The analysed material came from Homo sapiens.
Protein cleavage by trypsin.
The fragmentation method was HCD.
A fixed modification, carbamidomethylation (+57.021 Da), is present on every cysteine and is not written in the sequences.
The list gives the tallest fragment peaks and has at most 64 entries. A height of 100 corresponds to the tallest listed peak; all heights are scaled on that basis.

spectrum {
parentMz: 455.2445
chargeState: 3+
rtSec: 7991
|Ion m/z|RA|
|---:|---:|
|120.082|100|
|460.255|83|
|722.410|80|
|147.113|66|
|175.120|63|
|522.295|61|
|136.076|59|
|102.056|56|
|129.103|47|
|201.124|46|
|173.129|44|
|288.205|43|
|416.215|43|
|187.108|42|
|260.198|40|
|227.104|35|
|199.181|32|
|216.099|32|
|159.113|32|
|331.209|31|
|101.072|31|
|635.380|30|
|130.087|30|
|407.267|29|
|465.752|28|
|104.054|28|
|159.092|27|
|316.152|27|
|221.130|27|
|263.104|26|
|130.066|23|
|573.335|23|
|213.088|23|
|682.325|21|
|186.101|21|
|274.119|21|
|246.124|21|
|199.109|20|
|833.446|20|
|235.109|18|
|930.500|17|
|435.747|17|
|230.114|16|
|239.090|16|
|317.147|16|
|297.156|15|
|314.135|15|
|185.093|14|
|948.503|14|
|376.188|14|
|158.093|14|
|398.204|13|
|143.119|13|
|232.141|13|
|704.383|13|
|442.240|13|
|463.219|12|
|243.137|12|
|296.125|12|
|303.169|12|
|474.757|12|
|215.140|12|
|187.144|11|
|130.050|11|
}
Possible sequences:
* VSQTPESLDFLK [99%]
Chemical formula: C61H98N14O21; Mass error: +6.3 ppm; Bonds covered: 8 of 11; Protein's organism: Homo sapiens
Explained peaks: 101.072: imm(Q), 102.056: imm(E), 120.082: imm(F), 129.103: y1-H2O, 130.087: y1-NH3, 147.113: y1, 159.113: a2, 187.108: b2, 260.198: y2, 296.125: int. PES-H2O, 297.156: b3-H2O, 314.135: int. PES, 316.152: int. SLD, 317.147: int. SQT, 376.188: int. LDF, 398.204: b4-H2O, 407.267: y3, 416.215: b4, 463.219: int. SLDF, 465.752: y8-H2O 2+, 474.757: y8 2+, 522.295: y4, 635.380: y5, 722.410: y6, 833.446: y7-H2O, 930.500: y8-H2O, 948.503: y8